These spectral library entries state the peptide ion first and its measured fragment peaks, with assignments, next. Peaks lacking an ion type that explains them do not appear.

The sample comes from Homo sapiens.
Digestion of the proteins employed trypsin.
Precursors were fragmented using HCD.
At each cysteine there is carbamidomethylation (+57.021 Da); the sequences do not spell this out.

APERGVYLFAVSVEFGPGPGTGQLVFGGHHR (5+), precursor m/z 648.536
BEGIN PEAKS
355.676	100 "y(6)^2"
387.199	88 "b(7)^2"
443.738	107 "b(8)^2"
449.235	104 "y(3)"
454.904	115 "y(13)^3"
517.274	407 "b(9)^2"
552.795	106 "b(10)^2"
553.296	112 "b(10)^2 isotope"
554.291	132 "y(10)^2"
563.277	373 "y(5)"
574.293	76 "y(17)^3"
610.326	131 "b(6)"
636.840	144 "b(12)-H2O^2"
637.336	284 "b(12)-NH3^2"
672.856	85 "y(13)-H2O^2"
673.352	119 "y(13)-H2O^2 isotope"
681.852	384 "y(13)^2"
710.349	999 "y(6)"
758.887	723 "y(15)^2"
773.397	271 "b(7)"
787.404	352 "y(16)^2"
787.905	419 "y(16)^2 isotope"
809.416	420 "y(7)"
858.479	121 "a(8)"
868.453	437 "b(8)-H2O"
886.471	727 "b(8)"
922.487	270 "y(8)"
1033.542	126 "b(9)"
1104.584	300 "b(10)"
1107.579	131 "y(10)"
END PEAKS
Match confidence: high